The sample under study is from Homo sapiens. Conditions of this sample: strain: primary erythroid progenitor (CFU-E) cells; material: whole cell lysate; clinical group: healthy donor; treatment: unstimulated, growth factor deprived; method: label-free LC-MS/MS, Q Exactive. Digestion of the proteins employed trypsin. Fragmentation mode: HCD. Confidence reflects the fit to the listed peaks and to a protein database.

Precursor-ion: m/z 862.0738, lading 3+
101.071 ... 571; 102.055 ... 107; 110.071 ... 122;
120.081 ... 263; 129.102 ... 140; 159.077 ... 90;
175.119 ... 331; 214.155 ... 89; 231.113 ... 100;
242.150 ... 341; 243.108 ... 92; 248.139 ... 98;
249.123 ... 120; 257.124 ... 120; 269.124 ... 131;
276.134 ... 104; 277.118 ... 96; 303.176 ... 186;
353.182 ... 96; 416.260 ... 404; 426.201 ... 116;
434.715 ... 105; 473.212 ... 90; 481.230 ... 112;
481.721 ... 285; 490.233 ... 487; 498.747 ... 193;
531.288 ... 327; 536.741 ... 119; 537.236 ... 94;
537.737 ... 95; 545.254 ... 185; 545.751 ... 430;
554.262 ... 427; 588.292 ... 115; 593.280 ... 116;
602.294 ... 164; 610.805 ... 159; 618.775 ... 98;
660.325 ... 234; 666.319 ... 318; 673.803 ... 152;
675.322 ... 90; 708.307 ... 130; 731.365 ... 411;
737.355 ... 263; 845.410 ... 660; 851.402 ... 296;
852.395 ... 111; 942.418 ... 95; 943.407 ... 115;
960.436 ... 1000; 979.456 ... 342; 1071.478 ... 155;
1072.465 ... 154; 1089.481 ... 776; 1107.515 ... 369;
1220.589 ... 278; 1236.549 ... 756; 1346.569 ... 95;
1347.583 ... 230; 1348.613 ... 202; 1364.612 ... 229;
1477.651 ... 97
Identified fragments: y1 +R (175.119); y2 +Q (303.176); y3 +L (416.260); y4 +D (531.288); y5 +E (660.325); y6 +A (731.365); y7 +N (845.410); y8 +N[Deamidated] (960.436); y9 +E (1089.481); y10 +F (1236.549); y10²⁺ (618.775); y11 +Q (1364.612); b2 +GT (159.077); b6 (666.319); b7 +A (737.355); b8 +N (851.402); b8²⁺ (426.201); b9 +Q (979.456); b9²⁺ (490.233); b10 +Q (1107.515); b10²⁺ (554.262); b11 +L (1220.589); b11²⁺ (610.805); y8-H2O (942.418); y8-NH3 (943.407); y9-H2O (1071.478); y9-NH3 (1072.465); y11-NH3 (1347.583); y11-H2O²⁺ (673.803); b3-H2O (269.124); b9-H2O²⁺ (481.230); b9-NH3²⁺ (481.721); b10-NH3²⁺ (545.751); b11-NH3²⁺ (602.294); internal QL-CO (214.155); internal QL (242.150); internal NQ (243.108); internal QF-CO (248.139); internal FE-CO (249.123); internal QQ (257.124); internal QF (276.134); internal FE (277.118); immonium Q (101.071); immonium E (102.055); immonium H (110.071); immonium F (120.081)
Peptide matches:
1) GTQLHEANQQLQFEN[Deamidated]NAEDLQR, 95%
Mods: deamidation on N15
Mass error: +1.8 ppm
Bonds covered: 17 of 21
Stretches of unproven order: G1-T2, Q3-E6